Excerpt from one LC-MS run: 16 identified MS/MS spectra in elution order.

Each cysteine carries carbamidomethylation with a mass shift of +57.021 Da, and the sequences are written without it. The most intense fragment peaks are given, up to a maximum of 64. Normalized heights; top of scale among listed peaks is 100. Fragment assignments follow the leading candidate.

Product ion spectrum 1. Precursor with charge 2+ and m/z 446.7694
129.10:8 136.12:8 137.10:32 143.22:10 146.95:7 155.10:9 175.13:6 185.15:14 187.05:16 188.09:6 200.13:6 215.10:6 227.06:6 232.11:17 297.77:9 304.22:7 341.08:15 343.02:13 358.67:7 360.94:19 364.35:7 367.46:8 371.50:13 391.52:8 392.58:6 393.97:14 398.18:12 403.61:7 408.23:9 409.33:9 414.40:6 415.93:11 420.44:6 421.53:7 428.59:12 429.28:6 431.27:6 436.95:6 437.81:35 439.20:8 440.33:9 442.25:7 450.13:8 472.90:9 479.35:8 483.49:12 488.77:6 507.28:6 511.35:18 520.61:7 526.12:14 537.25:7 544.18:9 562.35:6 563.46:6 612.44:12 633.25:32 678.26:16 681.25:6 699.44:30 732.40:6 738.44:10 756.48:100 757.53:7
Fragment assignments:
185.15  y1 +R(+10)
440.33  y4 +VGV
511.35  y5 +A
612.44  y6 +T
699.44  y7 +S
756.48  y8 +G
738.44  y8-18
437.81  parent-18^2
757.53  y8 13C
Leading candidate: K(+8)GSTAVGVR(+10) - high
Mods: a heavy SILAC label on K1 and a heavy SILAC label on R9 | Mass error: -1.6 ppm | Protein's organism: Homo sapiens | Residues the ladder does not order: V6-V8

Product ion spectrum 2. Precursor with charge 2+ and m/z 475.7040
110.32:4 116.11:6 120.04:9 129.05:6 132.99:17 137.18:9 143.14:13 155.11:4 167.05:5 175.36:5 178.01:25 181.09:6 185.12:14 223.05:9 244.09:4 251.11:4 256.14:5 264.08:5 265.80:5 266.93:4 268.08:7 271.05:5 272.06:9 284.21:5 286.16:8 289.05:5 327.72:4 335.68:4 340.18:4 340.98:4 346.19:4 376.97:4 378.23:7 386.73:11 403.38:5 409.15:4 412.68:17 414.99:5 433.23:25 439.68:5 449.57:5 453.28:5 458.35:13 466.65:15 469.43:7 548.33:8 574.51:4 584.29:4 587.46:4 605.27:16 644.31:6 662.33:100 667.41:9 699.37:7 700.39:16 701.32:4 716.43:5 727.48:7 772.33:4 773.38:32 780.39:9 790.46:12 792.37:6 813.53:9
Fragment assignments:
185.12  y1 +R(+10)
286.16  y2 +T
433.23  y3 +F
548.33  y4 +D
605.27  y5 +G
662.33  y6 +G
790.46  y7 +Q
289.05  b2 +CQ
346.19  b3 +G
644.31  y6-18
772.33  y7-18
773.38  y7-17
386.73  y7-18^2
271.05  b2-18
272.06  b2-17
132.99  a1
466.65  parent-18^2
120.04  imm. F
Leading candidate: CQGGDFTR(+10) - high
Mods: a heavy SILAC label on R8 | Mass error: -1.8 ppm | Residues the ladder does not order: none

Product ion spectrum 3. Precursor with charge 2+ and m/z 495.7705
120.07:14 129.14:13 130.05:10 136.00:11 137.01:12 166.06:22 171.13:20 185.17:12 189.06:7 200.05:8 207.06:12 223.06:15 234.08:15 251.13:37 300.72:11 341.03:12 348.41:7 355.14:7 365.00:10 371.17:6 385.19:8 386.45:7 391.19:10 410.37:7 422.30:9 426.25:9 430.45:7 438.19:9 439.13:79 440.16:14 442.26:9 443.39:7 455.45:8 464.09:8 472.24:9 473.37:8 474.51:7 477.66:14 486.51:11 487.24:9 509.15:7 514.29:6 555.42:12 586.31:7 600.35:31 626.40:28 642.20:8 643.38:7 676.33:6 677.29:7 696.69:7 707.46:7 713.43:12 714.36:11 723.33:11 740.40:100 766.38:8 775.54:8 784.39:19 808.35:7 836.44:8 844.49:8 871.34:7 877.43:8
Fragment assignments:
185.17  y1 +R(+10)
426.25  y3 +LQ
555.42  y4 +E
626.40  y5 +A
740.40  y6 +N
877.43  y7 +H
439.13  y7^2
251.13  b2 +IH
Leading candidate: IHNAELQR(+10) - high
Mods: a heavy SILAC label on R8 | Mass error: -1.8 ppm | Protein's organism: Homo sapiens | Residues the ladder does not order: L6-Q7

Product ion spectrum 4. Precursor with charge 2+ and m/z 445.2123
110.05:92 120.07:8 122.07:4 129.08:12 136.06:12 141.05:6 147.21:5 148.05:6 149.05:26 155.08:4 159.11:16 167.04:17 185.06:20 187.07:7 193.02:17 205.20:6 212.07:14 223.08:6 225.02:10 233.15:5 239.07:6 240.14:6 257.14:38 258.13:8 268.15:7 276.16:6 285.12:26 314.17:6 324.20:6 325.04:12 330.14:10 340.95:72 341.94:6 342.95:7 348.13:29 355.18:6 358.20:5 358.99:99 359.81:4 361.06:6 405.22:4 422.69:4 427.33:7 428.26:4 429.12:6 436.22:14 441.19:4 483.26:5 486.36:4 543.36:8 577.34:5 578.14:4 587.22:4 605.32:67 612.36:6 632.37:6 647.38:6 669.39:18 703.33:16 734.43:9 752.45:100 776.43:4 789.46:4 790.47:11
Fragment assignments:
185.06  y1 +R(+10)
348.13  y2 +Y
605.32  y5 +GAE
752.45  y6 +F
285.12  b2 +HF
167.04  y1-18
330.14  y2-18
587.22  y5-18
734.43  y6-18
324.20  b3-18
257.14  a2
314.17  a3
436.22  parent-18^2
120.07  imm. F
136.06  imm. Y
Leading candidate: HFGAEYR(+10) - high
Mods: a heavy SILAC label on R7 | Mass error: -1.9 ppm | Protein's organism: Homo sapiens | Residues the ladder does not order: G3-E5

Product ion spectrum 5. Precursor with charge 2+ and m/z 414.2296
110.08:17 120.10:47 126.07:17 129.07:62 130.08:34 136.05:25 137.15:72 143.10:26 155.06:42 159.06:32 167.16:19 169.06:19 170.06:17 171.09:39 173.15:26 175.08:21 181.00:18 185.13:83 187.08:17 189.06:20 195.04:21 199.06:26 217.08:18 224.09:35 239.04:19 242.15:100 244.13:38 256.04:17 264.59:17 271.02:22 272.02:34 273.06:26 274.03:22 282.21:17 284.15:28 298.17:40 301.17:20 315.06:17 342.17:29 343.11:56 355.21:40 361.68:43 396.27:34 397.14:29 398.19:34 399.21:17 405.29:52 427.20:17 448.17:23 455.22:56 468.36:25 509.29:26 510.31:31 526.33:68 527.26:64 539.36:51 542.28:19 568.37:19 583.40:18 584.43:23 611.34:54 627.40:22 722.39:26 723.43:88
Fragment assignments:
155.06  y1 +K(+8)
242.15  y2 +S
355.21  y3 +I
468.36  y4 +L
539.36  y5 +A
137.15  y1-18
271.02  b2-18
272.02  b2-17
342.17  b3-18
343.11  b3-17
568.37  b5-18
405.29  parent-18^2
Leading candidate: QCALISK(+8) - high
Mods: a heavy SILAC label on K7 | Mass error: -1.9 ppm | Residues the ladder does not order: Q1-C2

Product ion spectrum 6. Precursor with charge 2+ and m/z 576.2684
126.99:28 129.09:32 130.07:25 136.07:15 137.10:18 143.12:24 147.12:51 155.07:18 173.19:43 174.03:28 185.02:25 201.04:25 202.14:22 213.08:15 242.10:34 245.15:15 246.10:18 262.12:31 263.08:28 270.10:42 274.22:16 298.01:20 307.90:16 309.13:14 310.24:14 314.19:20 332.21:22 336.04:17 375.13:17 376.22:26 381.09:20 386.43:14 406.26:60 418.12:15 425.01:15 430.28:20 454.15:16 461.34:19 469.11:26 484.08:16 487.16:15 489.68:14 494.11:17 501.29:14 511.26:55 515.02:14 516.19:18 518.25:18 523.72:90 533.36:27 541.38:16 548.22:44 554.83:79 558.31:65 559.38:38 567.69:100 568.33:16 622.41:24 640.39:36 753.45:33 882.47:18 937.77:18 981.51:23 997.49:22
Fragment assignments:
454.15  y4
511.26  y5 +G
640.39  y6 +E
753.45  y7 +L
882.47  y8 +E
548.22  y10^2 +PD
270.10  b3 +GPD
381.09  b4-18
126.99  a2
137.10  b2-18 or y1-18
155.07  b2 or y1
242.10  y2 or a3
997.49  y9 or b10
567.69  parent-18^2
Leading candidate: GPDELEGPDSK(+8) - high
Mods: a heavy SILAC label on K11 | Mass error: -1.0 ppm | Protein's organism: Homo sapiens | Residues the ladder does not order: P2-D3, P8-K11

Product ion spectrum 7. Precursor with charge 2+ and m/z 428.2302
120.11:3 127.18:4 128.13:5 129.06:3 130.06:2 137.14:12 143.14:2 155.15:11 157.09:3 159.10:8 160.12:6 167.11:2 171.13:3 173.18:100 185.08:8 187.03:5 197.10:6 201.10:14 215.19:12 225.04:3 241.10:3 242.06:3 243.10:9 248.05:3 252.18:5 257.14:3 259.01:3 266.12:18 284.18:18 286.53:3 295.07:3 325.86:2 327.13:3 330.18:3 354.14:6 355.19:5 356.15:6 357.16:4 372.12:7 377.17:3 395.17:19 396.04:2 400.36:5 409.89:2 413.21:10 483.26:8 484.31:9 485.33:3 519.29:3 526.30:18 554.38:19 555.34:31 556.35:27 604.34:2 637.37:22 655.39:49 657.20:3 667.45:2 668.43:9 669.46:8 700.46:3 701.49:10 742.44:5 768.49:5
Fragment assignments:
155.15  y1 +K(+8)
284.18  y2 +E
413.21  y3 +E
526.30  y4 +I
655.39  y5 +E
768.49  y6 +L
201.10  b2 +SL
330.18  b3 +E
701.49  b6 +IEE
137.14  y1-18
266.12  y2-18
395.17  y3-18
637.37  y5-18
554.38  b5-18
173.18  a2
396.04  y3-18 13C
Leading candidate: SLEIEEK(+8) - high
Mods: a heavy SILAC label on K7 | Mass error: -2.1 ppm | Residues the ladder does not order: none

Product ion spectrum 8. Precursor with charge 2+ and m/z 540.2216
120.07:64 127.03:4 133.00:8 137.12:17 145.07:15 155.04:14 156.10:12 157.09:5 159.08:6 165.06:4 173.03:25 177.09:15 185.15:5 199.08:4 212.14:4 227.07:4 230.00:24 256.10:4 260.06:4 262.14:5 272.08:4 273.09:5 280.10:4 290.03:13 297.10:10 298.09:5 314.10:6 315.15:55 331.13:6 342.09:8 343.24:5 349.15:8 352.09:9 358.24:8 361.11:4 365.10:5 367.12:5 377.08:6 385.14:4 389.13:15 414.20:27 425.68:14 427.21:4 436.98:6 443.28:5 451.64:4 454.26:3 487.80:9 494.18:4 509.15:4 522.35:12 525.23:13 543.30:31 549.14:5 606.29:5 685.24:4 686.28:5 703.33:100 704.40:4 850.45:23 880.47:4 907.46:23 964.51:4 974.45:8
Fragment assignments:
315.15  y2 +CK(+8)
414.20  y3 +V
543.30  y4 +E
703.33  y5 +C
352.09  y5^2
850.45  y6 +F
425.68  y6^2
907.46  y7 +G
454.26  y7^2
964.51  y8 +G
173.03  b2 +DG
230.00  b3 +G
377.08  b4 +F
137.12  y1-18
297.10  y2-18
525.23  y4-18
685.24  y5-18
686.28  y5-17
212.14  b3-18
145.07  a2
349.15  a4
509.15  a5
155.04  b2-18 or y1
120.07  imm. F
704.40  y5 13C
Leading candidate: DGGFCEVCK(+8) - high
Mods: a heavy SILAC label on K9 | Mass error: -1.5 ppm | Protein's organism: Homo sapiens | Residues the ladder does not order: C8-K9

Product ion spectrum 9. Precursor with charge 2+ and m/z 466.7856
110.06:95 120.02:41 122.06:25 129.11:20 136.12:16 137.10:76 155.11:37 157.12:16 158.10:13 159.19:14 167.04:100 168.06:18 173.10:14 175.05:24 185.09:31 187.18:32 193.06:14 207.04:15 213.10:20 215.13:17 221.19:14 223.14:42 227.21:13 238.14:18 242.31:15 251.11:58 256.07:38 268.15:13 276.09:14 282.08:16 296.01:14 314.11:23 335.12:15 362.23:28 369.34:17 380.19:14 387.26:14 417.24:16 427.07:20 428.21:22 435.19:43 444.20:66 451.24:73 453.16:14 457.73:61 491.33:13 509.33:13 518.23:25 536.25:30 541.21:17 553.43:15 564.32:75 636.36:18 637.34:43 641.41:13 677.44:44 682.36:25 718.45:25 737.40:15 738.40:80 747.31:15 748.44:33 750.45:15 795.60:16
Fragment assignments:
155.11  y1 +K(+8)
256.07  y2 +T
369.34  y3 +L
553.43  y5 +AI
682.36  y6 +E
795.60  y7 +L
251.11  b2 +HL
380.19  b3 +E
451.24  b4 +A
564.32  b5 +I
677.44  b6 +L
137.10  y1-18
238.14  y2-18
362.23  b3-18
223.14  a2
750.45  a7
457.73  parent-18^2
Leading candidate: HLEAILTK(+8) - high
Mods: a heavy SILAC label on K8 | Mass error: -1.7 ppm | Protein's organism: Homo sapiens | Residues the ladder does not order: none

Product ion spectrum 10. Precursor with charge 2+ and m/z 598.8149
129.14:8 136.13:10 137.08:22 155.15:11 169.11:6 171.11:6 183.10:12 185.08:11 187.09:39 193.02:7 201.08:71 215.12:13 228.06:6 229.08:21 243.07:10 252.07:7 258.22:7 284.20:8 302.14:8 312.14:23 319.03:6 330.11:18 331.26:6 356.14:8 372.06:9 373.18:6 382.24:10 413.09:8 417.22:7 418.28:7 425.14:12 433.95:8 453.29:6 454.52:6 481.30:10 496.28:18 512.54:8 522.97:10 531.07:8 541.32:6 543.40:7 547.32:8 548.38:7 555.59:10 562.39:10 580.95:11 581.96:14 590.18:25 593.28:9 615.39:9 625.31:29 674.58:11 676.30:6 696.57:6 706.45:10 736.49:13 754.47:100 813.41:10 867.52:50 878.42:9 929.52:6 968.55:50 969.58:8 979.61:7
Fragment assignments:
155.15  y1 +K(+8)
382.24  y3 +QV
496.28  y4 +N
625.31  y5 +E
754.47  y6 +E
867.52  y7 +L
968.55  y8 +T
541.32  y9^2 +L
229.08  b2 +DL
330.11  b3 +T
137.08  y1-18
312.14  b3-18
201.08  a2
302.14  a3
969.58  y8 13C
Leading candidate: DLTLEENQVK(+8) - high
Mods: a heavy SILAC label on K10 | Mass error: -1.9 ppm | Protein's organism: Homo sapiens | Residues the ladder does not order: Q8-V9

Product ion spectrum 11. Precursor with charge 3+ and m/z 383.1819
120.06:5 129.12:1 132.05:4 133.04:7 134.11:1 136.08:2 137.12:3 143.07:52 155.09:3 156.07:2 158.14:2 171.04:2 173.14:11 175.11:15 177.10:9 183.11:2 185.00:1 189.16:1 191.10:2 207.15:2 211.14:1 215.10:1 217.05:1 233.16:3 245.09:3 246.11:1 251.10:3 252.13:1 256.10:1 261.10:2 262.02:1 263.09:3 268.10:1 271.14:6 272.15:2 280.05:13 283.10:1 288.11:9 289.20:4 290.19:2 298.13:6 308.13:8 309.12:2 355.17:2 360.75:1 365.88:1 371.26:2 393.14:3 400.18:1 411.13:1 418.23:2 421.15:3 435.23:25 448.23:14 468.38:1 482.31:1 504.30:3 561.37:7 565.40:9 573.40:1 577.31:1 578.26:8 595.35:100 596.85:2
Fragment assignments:
155.09  y1 +K(+8)
143.07  y2^2 +E
435.23  y7^2
137.12  y1-18
578.26  b5-18
251.10  a2
120.06  imm. F
136.08  imm. Y
Leading candidate: DYAFVHMEK(+8) - fairly high
Mods: a heavy SILAC label on K9 | Mass error: -1.8 ppm | Protein's organism: Homo sapiens | Residues the ladder does not order: D1-Y2, A3-M7

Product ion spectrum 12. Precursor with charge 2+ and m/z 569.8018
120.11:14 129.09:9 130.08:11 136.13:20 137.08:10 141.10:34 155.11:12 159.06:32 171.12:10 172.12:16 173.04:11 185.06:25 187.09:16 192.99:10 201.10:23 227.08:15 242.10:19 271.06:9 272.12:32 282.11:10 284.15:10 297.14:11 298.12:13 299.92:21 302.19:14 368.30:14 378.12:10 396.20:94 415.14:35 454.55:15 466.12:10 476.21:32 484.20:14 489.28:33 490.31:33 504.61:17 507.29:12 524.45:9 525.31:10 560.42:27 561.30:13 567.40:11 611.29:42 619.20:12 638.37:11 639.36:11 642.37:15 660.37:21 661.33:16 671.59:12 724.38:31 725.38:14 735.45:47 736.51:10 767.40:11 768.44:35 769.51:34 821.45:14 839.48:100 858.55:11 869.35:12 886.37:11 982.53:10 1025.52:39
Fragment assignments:
155.11  y1 +K(+8)
242.10  y2 +S
396.20  y4 +PG
611.29  y6 +SQ
724.38  y7 +I
839.48  y8 +D
1025.52  y9 +W
415.14  b3 +IWD
272.12  a2
282.11  b2-18 or y3-17
159.06  imm. W
Leading candidate: IWDISQPGSK(+8) - high
Mods: a heavy SILAC label on K10 | Mass error: -1.7 ppm | Protein's organism: Homo sapiens | Residues the ladder does not order: S5-Q6, P7-G8

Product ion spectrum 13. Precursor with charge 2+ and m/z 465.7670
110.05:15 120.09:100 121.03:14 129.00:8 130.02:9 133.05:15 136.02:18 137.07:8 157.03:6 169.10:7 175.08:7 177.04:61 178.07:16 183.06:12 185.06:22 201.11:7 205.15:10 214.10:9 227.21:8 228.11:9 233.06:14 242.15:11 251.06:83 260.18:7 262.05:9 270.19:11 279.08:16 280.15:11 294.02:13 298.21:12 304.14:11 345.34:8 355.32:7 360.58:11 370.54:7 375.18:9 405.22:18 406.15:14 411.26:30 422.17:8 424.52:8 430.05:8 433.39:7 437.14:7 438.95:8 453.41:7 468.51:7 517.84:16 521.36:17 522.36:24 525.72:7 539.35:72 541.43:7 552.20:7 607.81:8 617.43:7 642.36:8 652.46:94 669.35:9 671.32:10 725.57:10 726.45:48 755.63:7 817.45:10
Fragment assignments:
185.06  y1 +R(+10)
298.21  y2 +L
411.26  y3 +L
539.35  y4 +Q
270.19  y4^2
652.46  y5 +L
279.08  b2 +DY
522.36  y4-17
251.06  a2
136.02  imm. Y
Leading candidate: DYLQLLR(+10) - high
Mods: a heavy SILAC label on R7 | Mass error: -1.7 ppm | Protein's organism: Homo sapiens | Residues the ladder does not order: D1-Y2

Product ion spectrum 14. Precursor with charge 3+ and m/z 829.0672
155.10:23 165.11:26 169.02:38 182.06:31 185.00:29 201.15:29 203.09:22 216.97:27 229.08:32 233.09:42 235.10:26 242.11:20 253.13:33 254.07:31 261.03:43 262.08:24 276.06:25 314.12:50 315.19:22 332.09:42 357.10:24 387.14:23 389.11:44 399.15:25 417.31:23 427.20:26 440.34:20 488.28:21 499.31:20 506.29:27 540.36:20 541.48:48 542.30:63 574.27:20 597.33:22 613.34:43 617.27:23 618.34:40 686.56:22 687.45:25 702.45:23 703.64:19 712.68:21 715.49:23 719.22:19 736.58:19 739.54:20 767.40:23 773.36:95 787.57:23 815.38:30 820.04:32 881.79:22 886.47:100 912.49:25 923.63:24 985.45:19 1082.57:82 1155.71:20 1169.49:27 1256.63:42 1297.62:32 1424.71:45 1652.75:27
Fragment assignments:
613.34  y6
773.36  y7 +C
387.14  y7^2
886.47  y8 +I
985.45  y9 +V
1082.57  y10 +P
1169.49  y11 +S
1256.63  y12 +S
1424.71  y14 +PA
712.68  y14^2
1652.75  y16 +PM
332.09  b3 +VMT
702.45  b13^2
314.12  b3-18
427.20  b4-18
687.45  b6-18
815.38  b7-18
912.49  b8-18
203.09  a2
417.31  a4 or b7^2
542.30  y5 or b5
Leading candidate: VMTIPYQPMPASSPVICAGGQDR(+10) - high
Mods: a heavy SILAC label on R23 | Mass error: -1.7 ppm | Protein's organism: Homo sapiens | Residues the ladder does not order: V1-T3, I4-Q7, P8-M9, P10-A11, A18-R23

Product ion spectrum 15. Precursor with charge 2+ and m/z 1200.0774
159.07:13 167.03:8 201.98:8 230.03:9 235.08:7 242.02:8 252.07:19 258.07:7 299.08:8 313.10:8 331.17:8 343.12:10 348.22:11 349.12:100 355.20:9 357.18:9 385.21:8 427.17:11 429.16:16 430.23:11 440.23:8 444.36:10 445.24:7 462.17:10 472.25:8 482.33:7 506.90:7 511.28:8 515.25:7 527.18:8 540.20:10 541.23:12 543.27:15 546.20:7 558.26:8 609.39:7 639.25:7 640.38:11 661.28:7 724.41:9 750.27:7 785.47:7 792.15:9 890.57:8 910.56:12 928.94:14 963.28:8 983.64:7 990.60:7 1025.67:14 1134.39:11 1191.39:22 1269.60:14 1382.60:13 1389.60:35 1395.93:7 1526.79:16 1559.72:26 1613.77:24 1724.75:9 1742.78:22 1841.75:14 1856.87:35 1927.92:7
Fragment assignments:
242.02  y2 +GR(+10)
357.18  y3 +D
1389.60  y13
1559.72  y15 +GL
1856.87  y18 +PSI
928.94  y18^2
1927.92  y19 +A
472.25  b4
543.27  b5 +A
640.38  b6 +P
167.03  y1-18
1742.78  y17-17
258.07  a3
515.25  a5
159.07  imm. W
Leading candidate: DVAWAPSIGLPTSTIASCSQDGR(+10) - fairly high
Mods: a heavy SILAC label on R23 | Mass error: -2.5 ppm | Protein's organism: Homo sapiens | Residues the ladder does not order: D1-W4, S7-I8, G9-L10, P11-Q20, G22-R23

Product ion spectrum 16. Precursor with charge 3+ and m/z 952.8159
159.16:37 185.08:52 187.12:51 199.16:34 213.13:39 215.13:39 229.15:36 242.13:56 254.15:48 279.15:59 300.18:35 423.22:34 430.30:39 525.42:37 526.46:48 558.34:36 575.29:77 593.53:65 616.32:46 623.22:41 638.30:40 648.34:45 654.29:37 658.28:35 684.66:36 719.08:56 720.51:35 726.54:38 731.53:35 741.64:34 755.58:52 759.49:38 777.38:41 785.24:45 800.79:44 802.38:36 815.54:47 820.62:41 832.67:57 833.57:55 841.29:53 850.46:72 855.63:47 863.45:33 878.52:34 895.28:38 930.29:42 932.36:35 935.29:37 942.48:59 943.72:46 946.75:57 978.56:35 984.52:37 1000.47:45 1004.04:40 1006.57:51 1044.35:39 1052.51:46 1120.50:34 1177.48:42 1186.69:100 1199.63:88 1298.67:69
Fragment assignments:
185.08  y1 +R(+10)
423.22  y3 +HT
623.22  y5 +SL
850.46  y8 +GAV
1052.51  y10 +SD
1199.63  y11 +F
1298.67  y12 +V
863.45  y16^2
942.48  y18^2 +SA
575.29  b5
1004.04  b19^2
187.12  b2-18
300.18  b3-18
Leading candidate: GFLQEGDLISAEVQAVFSDGAVSLHTR(+10) - fairly high
Mods: a heavy SILAC label on R27 | Mass error: -2.5 ppm | Protein's organism: Homo sapiens | Residues the ladder does not order: G1-E5, G6-I9, S10-A11, E12-A15, S18-D19, G20-V22, S23-L24, H25-T26

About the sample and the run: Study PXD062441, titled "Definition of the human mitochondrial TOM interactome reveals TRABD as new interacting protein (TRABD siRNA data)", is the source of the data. organism=Homo sapiens. The sample: strain: HEK293 Flp-In T-REx; material: whole cell lysate; medium: SILAC DMEM high glucose with 10% dialyzed FBS; time: 72 h after siRNA transfection; silac mix: TRABD siRNA versus non-targeting siRNA. The proteins were cleaved with trypsin. Data were collected with HCD fragmentation on Orbitrap Ascend. Expect fragment mass errors of up to 0.5 m/z.